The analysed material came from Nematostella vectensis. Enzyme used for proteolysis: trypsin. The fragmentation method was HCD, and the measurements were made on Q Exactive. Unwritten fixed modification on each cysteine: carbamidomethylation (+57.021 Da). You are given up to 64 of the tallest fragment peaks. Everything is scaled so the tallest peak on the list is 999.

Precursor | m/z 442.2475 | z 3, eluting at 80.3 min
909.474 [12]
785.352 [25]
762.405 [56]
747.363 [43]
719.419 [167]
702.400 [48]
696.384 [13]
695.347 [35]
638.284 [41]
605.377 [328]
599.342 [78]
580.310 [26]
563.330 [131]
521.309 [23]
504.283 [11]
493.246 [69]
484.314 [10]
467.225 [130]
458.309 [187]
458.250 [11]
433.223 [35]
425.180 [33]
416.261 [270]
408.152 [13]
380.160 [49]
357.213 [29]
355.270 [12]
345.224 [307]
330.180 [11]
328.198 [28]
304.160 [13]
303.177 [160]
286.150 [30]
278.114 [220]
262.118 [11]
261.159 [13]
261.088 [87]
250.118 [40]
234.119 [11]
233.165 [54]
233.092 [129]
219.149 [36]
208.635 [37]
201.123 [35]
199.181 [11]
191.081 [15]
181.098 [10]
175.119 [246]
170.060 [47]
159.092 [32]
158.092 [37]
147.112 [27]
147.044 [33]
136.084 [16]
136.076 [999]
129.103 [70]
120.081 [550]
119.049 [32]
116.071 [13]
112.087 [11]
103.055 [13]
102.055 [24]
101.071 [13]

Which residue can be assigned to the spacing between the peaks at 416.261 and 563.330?
It works out to 147.069, which fits phenylalanine (F) (residue mass 147.068).

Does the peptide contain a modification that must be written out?
No reportable modification.

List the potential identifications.
KLIEDYFIQR (prob. 99%)

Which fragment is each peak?
101.071 -> Q immonium; 102.055 -> E immonium; 112.087 -> R-NH3 immonium; 120.081 -> F immonium; 136.076 -> Y immonium; 158.092 -> y(1)-NH3; 175.119 -> y(1); 208.635 -> y(3) 2+; 233.165 -> internal-FI-CO; 261.159 -> internal-FI; 286.150 -> y(2)-NH3; 303.177 -> y(2); 355.270 -> b(3); 416.261 -> y(3); 484.314 -> b(4); 563.330 -> y(4); 599.342 -> b(5); 762.405 -> b(6); 909.474 -> b(7)

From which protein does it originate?
Elongation factor 1-gamma (NEMVEDRAFT_v1g178546, A7RIW1), residues 399 to 408.

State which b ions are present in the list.
b3, b4, b5, b6 and b7.

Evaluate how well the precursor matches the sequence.
Referenced to the computed m/z of 442.2468, the error is +1.5 ppm.